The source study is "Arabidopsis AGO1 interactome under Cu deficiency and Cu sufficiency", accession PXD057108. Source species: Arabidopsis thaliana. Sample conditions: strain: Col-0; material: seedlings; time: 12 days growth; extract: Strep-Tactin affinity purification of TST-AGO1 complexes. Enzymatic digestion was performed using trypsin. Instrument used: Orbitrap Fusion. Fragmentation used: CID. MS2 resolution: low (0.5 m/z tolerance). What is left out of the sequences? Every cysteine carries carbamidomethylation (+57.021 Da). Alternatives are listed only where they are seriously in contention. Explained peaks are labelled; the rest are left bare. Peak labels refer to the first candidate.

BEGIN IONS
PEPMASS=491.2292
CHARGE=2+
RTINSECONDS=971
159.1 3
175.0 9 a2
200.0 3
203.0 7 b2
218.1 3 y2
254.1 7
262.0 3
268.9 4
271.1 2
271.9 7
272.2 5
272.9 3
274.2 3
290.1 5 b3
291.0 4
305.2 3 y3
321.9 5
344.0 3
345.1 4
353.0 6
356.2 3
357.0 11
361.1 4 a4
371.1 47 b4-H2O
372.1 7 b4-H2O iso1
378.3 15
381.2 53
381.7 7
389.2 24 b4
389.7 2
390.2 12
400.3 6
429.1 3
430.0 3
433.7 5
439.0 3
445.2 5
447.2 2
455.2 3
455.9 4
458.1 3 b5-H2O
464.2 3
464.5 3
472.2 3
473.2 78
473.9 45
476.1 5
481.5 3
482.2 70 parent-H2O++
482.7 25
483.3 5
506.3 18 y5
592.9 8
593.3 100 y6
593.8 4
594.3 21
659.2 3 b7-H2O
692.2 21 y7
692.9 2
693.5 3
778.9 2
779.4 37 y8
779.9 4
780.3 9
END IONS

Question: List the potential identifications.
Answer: DSSVSSNSAK
Estimated probability: 99%
Runners-up: none close

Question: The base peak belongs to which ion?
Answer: The ion y6 accounts for m/z 593.3: the last 6 residues (SSNSAK), charge 1+.